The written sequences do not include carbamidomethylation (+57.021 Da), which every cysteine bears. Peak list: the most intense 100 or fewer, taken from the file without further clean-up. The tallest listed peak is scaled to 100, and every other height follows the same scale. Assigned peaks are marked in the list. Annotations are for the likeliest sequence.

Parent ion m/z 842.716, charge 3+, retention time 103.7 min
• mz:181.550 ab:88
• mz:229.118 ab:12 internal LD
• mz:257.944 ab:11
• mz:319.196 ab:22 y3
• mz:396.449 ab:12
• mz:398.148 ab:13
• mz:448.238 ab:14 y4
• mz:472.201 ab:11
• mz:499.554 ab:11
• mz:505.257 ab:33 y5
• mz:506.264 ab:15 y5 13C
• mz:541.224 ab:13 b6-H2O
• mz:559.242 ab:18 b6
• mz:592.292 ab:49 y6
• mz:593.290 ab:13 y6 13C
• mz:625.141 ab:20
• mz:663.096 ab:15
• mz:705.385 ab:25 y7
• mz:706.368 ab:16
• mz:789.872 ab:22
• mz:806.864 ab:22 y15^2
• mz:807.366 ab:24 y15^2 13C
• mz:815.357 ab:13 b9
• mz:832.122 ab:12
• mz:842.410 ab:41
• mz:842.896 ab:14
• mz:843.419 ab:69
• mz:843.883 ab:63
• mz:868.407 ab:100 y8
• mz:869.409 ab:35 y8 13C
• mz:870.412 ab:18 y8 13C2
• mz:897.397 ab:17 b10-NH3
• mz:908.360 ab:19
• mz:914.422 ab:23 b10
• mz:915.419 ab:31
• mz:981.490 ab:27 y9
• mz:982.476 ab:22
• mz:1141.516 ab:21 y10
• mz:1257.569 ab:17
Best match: AEGSDVANAVLDGADCIM[Dioxidation]LSGETAK
Confidence: 40%
Alternative assignments: -

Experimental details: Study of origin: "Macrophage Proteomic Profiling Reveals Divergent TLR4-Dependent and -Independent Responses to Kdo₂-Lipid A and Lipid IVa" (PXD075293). Material from Mus musculus was analysed. Sample conditions: strain: immortalized bone-marrow-derived macrophages (iBMDM); material: cells; genotype: wild type; treatment: Pam3CSK4 priming then transfected Kdo2-lipid A (double stimulation); time: 6 h priming then 24 h transfection. Protease used: trypsin. Acquired on LTQ Orbitrap Elite with HCD.